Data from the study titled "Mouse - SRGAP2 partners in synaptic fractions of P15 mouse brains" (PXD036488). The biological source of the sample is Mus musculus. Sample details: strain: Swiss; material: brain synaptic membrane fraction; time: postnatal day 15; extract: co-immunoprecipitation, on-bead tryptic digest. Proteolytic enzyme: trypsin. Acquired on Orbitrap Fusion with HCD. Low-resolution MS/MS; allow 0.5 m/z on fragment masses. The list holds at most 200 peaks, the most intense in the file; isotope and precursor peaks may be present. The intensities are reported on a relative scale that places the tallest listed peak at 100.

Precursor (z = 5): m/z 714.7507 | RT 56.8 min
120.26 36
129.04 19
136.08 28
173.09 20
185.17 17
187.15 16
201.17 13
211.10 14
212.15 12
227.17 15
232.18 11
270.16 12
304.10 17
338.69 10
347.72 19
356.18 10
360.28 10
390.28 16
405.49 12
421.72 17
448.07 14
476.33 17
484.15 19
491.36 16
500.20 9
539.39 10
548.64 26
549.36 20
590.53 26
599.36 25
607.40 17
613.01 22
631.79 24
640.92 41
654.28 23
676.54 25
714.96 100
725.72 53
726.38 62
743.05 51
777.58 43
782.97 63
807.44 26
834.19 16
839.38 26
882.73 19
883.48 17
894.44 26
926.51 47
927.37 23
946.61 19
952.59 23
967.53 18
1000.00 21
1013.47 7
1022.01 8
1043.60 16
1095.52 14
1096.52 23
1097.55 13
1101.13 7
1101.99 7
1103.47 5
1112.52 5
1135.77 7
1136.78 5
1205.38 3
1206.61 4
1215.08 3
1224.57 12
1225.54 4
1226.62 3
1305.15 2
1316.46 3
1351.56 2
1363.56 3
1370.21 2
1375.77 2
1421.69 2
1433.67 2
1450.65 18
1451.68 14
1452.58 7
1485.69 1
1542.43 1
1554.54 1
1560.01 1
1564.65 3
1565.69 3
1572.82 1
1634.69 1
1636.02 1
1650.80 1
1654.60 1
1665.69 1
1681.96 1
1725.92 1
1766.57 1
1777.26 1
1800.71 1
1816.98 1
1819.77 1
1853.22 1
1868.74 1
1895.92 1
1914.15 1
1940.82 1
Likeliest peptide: RLHSLSISSDTTADSFSSLNPEEQEALYMKGR
P(correct): 0.99
Chemical formula: C151H241N43O55S | Error: +1.9 ppm | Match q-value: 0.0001 | Protein match: Oxysterol-binding protein (Osbpl7, A2A716) | Location: 346-377 | Organism: Mus musculus | Precursor neutral mass: 3568.717 Da | Residues whose order the peaks leave open: R1-L2, H3-L5, S9-D10, T12-D14, P21-E22, E25-L27, Y28-M29, G31-R32
Assignments:
120.26,Imm-F
129.04,a1
136.08,Imm-Y
232.18,y2
270.16,b2
304.10,b5²⁺
347.72,b6²⁺
360.28,y3
390.28,b3-NH3
448.07,b8²⁺
476.33,b4-H2O
484.15,y8²⁺
491.36,y4 or b9²⁺
548.64,b10²⁺ or y9²⁺
599.36,b11²⁺
607.40,b5
613.01,y10²⁺
631.79,b18³⁺
654.28,y5
725.72,y12²⁺
743.05,b14²⁺
782.97,b22³⁺ or y13²⁺
807.44,b7
839.38,y14²⁺
894.44,b8
926.51,y16²⁺
946.61,b18²⁺
967.53,y8
1000.00,y17²⁺
1043.60,y18²⁺
1095.52,y9
1096.52,b10
1097.55,b10 M+1
1206.61,y10-H2O
1224.57,y10
1225.54,y10 M+1
1351.56,b13-H2O
1433.67,y12-NH3
1450.65,y12
1451.68,y12 M+1
1564.65,y13
1565.69,y13 M+1